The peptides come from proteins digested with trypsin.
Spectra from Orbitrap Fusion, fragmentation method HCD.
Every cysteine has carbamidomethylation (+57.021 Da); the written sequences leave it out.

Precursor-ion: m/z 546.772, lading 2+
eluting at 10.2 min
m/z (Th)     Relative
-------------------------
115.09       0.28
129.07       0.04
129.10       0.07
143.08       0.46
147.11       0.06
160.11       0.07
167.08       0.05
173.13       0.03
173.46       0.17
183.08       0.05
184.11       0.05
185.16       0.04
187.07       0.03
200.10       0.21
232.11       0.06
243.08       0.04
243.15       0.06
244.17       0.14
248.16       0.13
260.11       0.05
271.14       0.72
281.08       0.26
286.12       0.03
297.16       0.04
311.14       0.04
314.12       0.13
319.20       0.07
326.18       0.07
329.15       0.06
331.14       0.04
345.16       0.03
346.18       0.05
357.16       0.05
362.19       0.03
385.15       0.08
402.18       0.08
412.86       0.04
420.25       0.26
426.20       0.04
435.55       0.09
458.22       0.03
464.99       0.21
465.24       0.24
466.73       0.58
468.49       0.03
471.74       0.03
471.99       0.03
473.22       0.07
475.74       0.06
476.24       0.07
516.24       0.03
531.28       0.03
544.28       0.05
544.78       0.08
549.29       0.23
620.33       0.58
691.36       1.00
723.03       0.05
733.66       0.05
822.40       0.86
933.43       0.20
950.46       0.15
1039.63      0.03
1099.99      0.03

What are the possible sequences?
AAQMAAETATK
Assignment confidence: 99%

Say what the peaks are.
- 115.09: a2
- 129.10: y1-H2O
- 143.08: b2
- 147.11: y1
- 200.10: int AQ
- 232.11: int QM-CO
- 243.15: a3
- 248.16: y2
- 260.11: int QM
- 271.14: b3
- 319.20: y3
- 331.14: int AQM
- 346.18: y7++
- 385.15: b4-NH3
- 402.18: b4
- 420.25: y4
- 466.73: y9-H2O++
- 473.22: b5
- 475.74: y9++
- 531.28: y5-H2O
- 549.29: y5
- 620.33: y6
- 691.36: y7
- 822.40: y8
- 933.43: y9-NH3
- 950.46: y9

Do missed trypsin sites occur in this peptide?
There are none.

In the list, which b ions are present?
b2, b3, b4 and b5.